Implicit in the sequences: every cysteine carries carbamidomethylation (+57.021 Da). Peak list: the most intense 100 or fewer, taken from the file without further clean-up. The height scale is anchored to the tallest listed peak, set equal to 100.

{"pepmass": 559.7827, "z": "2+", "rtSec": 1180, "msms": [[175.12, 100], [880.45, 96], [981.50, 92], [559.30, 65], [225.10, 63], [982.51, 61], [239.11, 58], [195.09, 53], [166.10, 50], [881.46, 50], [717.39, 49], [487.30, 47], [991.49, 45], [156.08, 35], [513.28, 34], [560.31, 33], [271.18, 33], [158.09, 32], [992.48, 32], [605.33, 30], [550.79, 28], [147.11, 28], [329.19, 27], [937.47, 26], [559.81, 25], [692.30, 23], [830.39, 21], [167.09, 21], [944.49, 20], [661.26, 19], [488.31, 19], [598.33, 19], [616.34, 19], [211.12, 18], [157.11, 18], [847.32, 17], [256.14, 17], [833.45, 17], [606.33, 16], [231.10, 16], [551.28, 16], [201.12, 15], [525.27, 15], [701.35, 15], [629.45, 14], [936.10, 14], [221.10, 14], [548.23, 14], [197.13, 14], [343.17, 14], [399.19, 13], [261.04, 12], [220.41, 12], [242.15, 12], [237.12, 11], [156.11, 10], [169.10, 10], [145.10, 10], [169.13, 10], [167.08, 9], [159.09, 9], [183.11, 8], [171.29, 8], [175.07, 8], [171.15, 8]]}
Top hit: HTYTEAQLR 99%
Mods: none
Precursor mass error: -0.7 ppm
Share of listed intensity explained: 38%
Backbone bonds with an ion: 6 of 8
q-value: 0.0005
Protein: Arylamine N-acetyltransferase, pineal gland isozyme NAT-3 (MMYC01_200839, A0A175WIP1)
Taxon: Madurella mycetomatis
Peaks accounted for: [(157.11, "y1-H2O"), (158.09, "y1-NH3"), (175.12, "y1"), (211.12, "a2"), (221.10, "b2-H2O"), (231.10, "int. TE"), (239.11, "b2"), (242.15, "int. QL"), (271.18, "y2-NH3"), (487.30, "y4"), (598.33, "y5-H2O"), (616.34, "y5"), (717.39, "y6"), (880.45, "y7"), (881.46, "y7 isotope"), (981.50, "y8")]

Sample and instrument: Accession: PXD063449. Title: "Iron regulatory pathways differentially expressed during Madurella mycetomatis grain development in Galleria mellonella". The sample under study is from Madurella mycetomatis. The sample: strain: MM55; material: mycelia; treatment: iron limitation; time: 7 days; medium: iron-deplete yeast nitrogen base with glucose and glutamine, pH 6.5; extract: SDS lysate, FASP tryptic digest. Digestion of the proteins employed trypsin. Fragment spectra were generated by HCD and measured on Q Exactive.